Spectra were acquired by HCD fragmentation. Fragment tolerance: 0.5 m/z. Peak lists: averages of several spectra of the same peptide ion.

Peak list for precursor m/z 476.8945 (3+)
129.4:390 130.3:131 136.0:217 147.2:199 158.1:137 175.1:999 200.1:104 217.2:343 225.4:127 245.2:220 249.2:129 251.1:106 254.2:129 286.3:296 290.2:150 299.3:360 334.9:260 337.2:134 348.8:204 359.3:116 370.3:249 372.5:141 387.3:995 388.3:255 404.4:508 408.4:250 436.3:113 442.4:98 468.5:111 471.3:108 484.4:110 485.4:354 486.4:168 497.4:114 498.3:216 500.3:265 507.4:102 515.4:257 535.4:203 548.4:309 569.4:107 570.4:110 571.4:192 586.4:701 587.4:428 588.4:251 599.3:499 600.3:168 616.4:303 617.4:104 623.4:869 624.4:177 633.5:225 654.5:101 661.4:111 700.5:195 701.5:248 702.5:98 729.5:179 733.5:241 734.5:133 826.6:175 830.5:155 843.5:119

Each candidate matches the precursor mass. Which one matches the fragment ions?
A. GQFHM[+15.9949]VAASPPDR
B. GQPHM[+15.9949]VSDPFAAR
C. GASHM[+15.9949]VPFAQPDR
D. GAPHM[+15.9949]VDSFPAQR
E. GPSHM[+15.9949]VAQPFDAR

GASHM[+15.9949]VPFAQPDR, candidate C.

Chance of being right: 99%
Fragment matches: y1 at 175.1, y2 at 290.2, b7^2 at 348.8, y3-NH3 at 370.3, y3 at 387.3, y3 M+1 at 388.3, precursor-H2O^3 at 471.3, y4-H2O at 497.4, y4-NH3 at 498.3, b5 at 500.3, y4 at 515.4, y5-NH3 at 569.4, b11^2 at 570.4, y5 at 586.4, b6 at 599.3, b6 M+1 at 600.3, y6 at 733.5, y6 M+1 at 734.5, y7 at 830.5, b8 at 843.5